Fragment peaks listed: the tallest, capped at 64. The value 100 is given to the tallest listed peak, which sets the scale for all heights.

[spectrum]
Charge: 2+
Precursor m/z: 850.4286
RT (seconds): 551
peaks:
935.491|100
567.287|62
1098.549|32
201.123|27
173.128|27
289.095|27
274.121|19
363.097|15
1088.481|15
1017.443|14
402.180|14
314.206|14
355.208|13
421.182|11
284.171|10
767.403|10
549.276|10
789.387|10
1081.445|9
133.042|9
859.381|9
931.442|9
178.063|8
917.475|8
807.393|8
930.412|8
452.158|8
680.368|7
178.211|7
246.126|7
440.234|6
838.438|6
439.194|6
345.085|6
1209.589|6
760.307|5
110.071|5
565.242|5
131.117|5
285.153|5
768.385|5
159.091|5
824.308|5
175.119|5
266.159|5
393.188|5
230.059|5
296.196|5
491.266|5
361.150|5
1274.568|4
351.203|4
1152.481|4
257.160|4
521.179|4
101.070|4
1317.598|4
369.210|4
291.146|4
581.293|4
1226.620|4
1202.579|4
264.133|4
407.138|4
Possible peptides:
- SILC(+57.02)QYPASLPDAHK, probability 99%
Formula: C75H118N20O23S; Calculated monoisotopic mass: 1698.8399 Da; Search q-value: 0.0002; Order not fixed by the main ion series: S1-I2, P11-D12, H14-K15
What each peak is:
101.070  imm(Q)
110.071  imm(H)
133.042  imm(C(cam))
173.128  a2
201.123  b2
246.126  internal LC(+57.02)-CO
266.159  y2-H2O
274.121  internal LC(+57.02)
284.171  y2
289.095  internal C(+57.02)Q
296.196  b3-H2O
314.206  b3
355.208  y3
369.210  internal PASL
402.180  internal LC(+57.02)Q
421.182  internal PDAH
452.158  internal C(+57.02)QY
549.276  y5-H2O
565.242  internal LC(+57.02)QY
567.287  y5
581.293  internal PASLPD
680.368  y6
767.403  y7
838.438  y8
917.475  y9-H2O
935.491  y9
1098.549  y10
1209.589  y11-NH3
1226.620  y11

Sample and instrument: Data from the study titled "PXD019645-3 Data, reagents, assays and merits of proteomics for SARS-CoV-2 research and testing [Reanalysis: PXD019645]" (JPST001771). Recorded for this sample: material: cells. Digestion was done with trypsin. The mass spectrometer used for acquisition was Orbitrap Fusion Lumos.